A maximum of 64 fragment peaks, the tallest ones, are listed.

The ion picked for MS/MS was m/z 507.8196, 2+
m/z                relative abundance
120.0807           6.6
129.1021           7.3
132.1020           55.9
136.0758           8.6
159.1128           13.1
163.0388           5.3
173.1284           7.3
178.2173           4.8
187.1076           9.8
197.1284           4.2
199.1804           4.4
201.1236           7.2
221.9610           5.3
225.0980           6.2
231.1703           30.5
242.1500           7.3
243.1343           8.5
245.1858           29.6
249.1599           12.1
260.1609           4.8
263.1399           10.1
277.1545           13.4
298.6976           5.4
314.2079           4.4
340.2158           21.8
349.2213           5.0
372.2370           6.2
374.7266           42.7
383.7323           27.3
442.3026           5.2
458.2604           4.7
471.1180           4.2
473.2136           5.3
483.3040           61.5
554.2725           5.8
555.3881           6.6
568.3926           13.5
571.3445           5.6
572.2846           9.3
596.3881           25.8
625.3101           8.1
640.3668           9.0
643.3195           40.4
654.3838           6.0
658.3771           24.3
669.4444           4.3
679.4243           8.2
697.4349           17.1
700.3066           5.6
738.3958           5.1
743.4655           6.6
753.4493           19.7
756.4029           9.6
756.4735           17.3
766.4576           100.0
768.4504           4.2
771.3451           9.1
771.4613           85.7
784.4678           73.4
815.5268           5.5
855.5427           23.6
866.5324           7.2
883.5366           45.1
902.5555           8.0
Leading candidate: RVINITSVL
Estimated confidence: 99%
PTMs: none; Formula: C45H83N13O13; Error: +1.3 ppm; Intensity explained: 52%; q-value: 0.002; Order not fixed by the main ion series: R1-N4
Peak identities: y1 = 132.1020, internal-SV-CO = 159.1128, internal-SV = 187.1076, y2 = 231.1703, b5^2 = 298.6976, b6-H2O^2 = 340.2158, b6^2 = 349.2213, b7-H2O^2 = 383.7323, b4 = 483.3040, a5 = 568.3926, b5 = 596.3881, a6 = 669.4444, b6-H2O = 679.4243, b6 = 697.4349, a7 = 756.4735, b7-H2O = 766.4576, b7 = 784.4678, a8 = 855.5427, b8 = 883.5366

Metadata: Sampled organism(s): Homo sapiens. Experimental condition: extract: HLA-I bound peptides (immunoprecipitation). The experiment did not involve protease digestion of the sample. Spectra from Orbitrap Fusion Lumos, fragmentation method HCD.